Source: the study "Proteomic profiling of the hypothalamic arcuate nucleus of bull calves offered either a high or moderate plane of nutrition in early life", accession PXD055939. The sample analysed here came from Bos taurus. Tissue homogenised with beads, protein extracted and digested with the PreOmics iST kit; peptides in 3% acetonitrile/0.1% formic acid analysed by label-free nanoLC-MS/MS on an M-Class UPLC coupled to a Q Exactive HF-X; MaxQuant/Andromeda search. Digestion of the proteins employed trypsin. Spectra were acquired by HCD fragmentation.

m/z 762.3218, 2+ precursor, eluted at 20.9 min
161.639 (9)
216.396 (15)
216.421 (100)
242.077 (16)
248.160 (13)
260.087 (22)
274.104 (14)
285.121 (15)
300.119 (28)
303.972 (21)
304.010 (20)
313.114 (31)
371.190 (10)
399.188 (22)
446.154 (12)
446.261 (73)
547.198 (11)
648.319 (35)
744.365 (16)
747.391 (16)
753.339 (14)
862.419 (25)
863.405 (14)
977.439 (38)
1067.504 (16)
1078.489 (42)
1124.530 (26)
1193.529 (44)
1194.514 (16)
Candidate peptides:
- GDSADTDDVSDPTTK, probability 99%
Chemical formula: C59H94N16O31; Theoretical neutral mass: 1522.6271 Da; Explained intensity: 60%; Bonds covered: 9 of 14; Source protein: Carboxypeptidase D (CPD, E1BLR9); Species: Bos taurus; Precursor neutral mass: 1522.629 Da; Residues the ladder does not order: G1-S3, S10-D11, P12-T13, T14-K15
Fragment annotation: y4 at 446.261, y11 at 1193.529, y10 at 1078.489, y9 at 977.439, y6 at 648.319, b4-H2O at 313.114, int(SDP) at 300.119, y8 at 862.419, b3 at 260.087, int(VSDP) at 399.188, y7 at 747.391, b3-H2O at 242.077, int(DSA) at 274.104, y2 at 248.160, b5 at 446.154, b6 at 547.198